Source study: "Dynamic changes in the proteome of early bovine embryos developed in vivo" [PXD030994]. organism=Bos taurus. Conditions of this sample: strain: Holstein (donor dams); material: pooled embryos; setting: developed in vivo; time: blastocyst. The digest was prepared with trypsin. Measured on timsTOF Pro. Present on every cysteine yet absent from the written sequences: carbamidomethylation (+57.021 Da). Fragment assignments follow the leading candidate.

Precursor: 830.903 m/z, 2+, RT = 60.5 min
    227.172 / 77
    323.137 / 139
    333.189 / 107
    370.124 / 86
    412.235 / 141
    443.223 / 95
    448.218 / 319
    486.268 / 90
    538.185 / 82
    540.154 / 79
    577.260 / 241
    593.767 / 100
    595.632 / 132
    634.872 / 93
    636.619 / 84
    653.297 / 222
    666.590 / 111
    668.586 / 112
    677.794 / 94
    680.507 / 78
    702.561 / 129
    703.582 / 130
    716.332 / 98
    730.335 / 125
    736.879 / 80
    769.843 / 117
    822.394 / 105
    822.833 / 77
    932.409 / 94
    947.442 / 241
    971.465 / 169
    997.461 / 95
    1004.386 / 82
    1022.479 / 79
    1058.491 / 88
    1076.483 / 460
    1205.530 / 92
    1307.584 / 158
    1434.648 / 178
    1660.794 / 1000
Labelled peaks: 227.172 (b2), 333.189 (y2), 448.218 (y3), 577.260 (y4), 593.767 (y9-H2O++), 653.297 (y10++), 822.394 (precursor-NH3++), 947.442 (y7), 971.465 (b8), 1076.483 (y8), 1434.648 (y11), 1660.794 (precursor)
Candidate: LLETQEQEIEDWK
Estimated confidence: 99%
Could also be: none
Modified residues: none; Theoretical neutral mass: 1659.7992 Da; Source protein: Kinesin-like protein KIF15 (KIF15, A0AAA9T2V7); Position in protein: 1197-1209; Organism: Bos taurus; Measured neutral mass: 1659.791 Da